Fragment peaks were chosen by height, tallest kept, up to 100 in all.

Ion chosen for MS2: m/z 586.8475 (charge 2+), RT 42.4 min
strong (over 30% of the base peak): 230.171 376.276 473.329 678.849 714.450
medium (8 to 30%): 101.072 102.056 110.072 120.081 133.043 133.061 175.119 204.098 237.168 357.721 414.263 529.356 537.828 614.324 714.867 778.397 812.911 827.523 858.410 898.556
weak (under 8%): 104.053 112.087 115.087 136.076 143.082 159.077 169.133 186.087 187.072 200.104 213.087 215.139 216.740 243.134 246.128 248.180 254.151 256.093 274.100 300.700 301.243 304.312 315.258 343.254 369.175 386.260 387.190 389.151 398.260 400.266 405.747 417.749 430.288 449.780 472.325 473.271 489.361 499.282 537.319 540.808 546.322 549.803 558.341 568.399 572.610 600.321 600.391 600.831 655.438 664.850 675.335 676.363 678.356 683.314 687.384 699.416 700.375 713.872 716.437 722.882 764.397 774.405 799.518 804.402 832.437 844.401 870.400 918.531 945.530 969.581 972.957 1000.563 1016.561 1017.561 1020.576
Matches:
#1 [TMT6plex]-SLVANLAAAN: probable, 90%
Elemental formula: C48[13C]4H90N13[15N]O16
Monoisotopic mass: 1171.6764 Da
Bond coverage: 7 of 9
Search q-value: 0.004
Source protein: Adenosine kinase (Adk, Q64640)
Location: 149-158
Species: Rattus norvegicus
Observed mass: 1171.680 Da
Termini: one end was not made by the enzyme
Annotated peaks:
ion	m/z
y1	133.06
y2-18	186.09
y2-17	187.07
y2	204.10
tag ion	230.17
b2	430.29
b3	529.36
b4	600.39
b6	827.52
b7	898.56

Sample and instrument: Species sampled: Rattus norvegicus. Sample conditions: material: adenohypophysis; multiplexed conditions: negative control and GnRH (gonadorelin) treated. The proteins had been digested by trypsin. For these measurements the instrument was Q Exactive HF and fragmentation was done by HCD.